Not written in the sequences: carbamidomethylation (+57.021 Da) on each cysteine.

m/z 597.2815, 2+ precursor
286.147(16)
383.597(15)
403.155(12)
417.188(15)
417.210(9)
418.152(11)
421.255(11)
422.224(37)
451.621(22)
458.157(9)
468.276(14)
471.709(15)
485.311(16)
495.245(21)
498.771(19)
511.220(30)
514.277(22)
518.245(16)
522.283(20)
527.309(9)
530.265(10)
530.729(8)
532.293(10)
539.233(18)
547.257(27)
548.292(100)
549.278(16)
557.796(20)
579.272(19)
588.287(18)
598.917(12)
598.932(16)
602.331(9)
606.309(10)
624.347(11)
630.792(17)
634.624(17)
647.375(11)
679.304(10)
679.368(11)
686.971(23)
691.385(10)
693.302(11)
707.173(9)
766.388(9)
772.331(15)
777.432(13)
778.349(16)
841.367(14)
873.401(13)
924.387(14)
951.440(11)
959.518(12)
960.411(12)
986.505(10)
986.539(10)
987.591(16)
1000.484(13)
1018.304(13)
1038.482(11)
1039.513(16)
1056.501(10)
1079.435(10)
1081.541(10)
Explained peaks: no ion series assigned
Shortlist: unknown
Precursor neutral mass: 1192.548 Da

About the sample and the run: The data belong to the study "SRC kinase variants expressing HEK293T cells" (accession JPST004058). Sample species: Homo sapiens. Conditions of this sample: strain: HEK293T; material: cell lysate; extract: TiO2 phosphopeptide enrichment; genotype: GFP only (control). Proteins were cut into peptides with trypsin.